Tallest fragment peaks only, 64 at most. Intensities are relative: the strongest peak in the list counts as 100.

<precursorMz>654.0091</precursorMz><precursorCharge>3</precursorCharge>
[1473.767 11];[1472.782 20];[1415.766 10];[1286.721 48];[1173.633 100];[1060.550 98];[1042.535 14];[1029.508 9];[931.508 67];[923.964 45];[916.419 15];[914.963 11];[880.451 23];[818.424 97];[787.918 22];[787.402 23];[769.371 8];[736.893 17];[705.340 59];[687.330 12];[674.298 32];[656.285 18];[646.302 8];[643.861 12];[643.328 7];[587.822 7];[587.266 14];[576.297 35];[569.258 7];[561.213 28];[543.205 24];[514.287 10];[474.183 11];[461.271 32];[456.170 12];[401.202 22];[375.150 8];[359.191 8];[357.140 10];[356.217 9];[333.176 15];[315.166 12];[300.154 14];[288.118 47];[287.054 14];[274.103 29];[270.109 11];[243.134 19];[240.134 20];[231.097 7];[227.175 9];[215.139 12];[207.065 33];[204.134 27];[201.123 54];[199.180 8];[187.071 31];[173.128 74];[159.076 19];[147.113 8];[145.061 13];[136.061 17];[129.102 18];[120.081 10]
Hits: {"ISGETGEILEILEDKEGK": 0.99}
Error: +0.3 ppm; Backbone bonds with an ion: 15 of 17; Precursor neutral mass: 1959.005 Da; Residues whose order the peaks leave open: G3-T5
Fragment matches: 129.10 is y1-H2O | 145.06 is internal SG | 147.11 is y1 | 159.08 is internal TG | 173.13 is a2 | 187.07 is internal GE | 199.18 is internal IL-CO | 201.12 is b2 | 204.13 is y2 | 215.14 is internal EI-CO | 227.18 is internal IL | 231.10 is internal ET | 240.13 is b3-H2O | 243.13 is internal EI | 270.11 is internal GET-H2O | 274.10 is internal SGE | 288.12 is internal GET | 300.15 is internal GEI | 315.17 is y3-H2O | 333.18 is y3 | 356.22 is internal EIL | 375.15 is internal SGET | 401.20 is y7-NH3 2+ | 461.27 is y4 | 576.30 is y5 | 643.86 is y11 2+ | 646.30 is a7 | 656.29 is b7-H2O | 674.30 is b7 | 687.33 is y6-H2O | 705.34 is y6 | 736.89 is y13 2+ | 769.37 is b8-H2O | 818.42 is y7 | 880.45 is y16 2+ | 914.96 is y17-H2O 2+ | 923.96 is y17 2+ | 931.51 is y8 | 1029.51 is b10 | 1042.54 is y9-H2O | 1060.55 is y9 | 1173.63 is y10 | 1286.72 is y11 | 1415.77 is y12 | 1472.78 is y13

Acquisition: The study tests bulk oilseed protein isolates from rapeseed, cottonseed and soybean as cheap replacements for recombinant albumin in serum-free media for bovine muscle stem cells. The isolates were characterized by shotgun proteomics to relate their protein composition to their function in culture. Cleaved with trypsin. These are HCD spectra acquired on Orbitrap Exploris 480.